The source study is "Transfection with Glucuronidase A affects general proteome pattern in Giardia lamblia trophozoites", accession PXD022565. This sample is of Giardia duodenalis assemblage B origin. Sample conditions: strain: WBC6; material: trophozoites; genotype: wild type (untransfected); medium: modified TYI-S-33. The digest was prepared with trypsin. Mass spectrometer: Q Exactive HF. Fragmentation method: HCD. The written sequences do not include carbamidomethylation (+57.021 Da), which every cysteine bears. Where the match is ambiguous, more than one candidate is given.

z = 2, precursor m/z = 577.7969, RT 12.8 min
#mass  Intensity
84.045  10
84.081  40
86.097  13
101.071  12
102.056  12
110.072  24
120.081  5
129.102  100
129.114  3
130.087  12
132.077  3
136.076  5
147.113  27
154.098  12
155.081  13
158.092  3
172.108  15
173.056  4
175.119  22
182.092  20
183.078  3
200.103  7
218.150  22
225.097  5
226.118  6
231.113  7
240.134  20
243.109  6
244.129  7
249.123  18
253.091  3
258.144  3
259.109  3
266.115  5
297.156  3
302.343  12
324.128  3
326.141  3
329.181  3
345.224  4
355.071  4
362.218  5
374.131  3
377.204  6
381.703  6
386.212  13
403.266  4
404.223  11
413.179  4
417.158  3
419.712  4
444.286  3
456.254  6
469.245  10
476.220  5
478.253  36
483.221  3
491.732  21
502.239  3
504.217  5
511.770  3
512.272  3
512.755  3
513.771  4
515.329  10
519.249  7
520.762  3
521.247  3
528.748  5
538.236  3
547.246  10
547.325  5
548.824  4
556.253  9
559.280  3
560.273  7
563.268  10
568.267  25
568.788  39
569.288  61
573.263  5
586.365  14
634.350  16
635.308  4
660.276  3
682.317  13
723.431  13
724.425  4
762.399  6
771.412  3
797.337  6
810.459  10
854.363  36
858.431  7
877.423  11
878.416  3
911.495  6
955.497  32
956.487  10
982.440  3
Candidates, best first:
- QAPSHSATSLR | 99%
Modified residues: none
Elemental formula: C47H79N17O17
Precursor mass error: -4.1 ppm
Explained intensity: 31%
Bond coverage: 7 of 10
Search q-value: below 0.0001
Order not shown by the fragments: A7-L10
Peak labels: {"84.045": "Imm-Q-NH3", "86.097": "Imm-L/I", "101.071": "a1", "110.072": "Imm-H", "129.114": "Imm-R", "158.092": "y1-NH3", "172.108": "a2", "175.119": "y1", "182.092": "b2-H2O", "183.078": "b2-NH3", "200.103": "b2", "297.156": "b3", "377.204": "y7-H2O++", "386.212": "y7++", "469.245": "y9-H2O++", "478.253": "y9++", "504.217": "b5-NH3", "513.771": "y10++", "521.247": "b5", "547.325": "y5", "569.288": "prec-NH3++", "634.350": "y6", "771.412": "y7", "955.497": "y9"}
Probably co-isolated: GGQTSHAAVVAR, charge 2, m/z 577.31; its peaks: b3 243.109, y3 345.224, y5 515.329, y6 586.365, y7 723.431, y8 810.459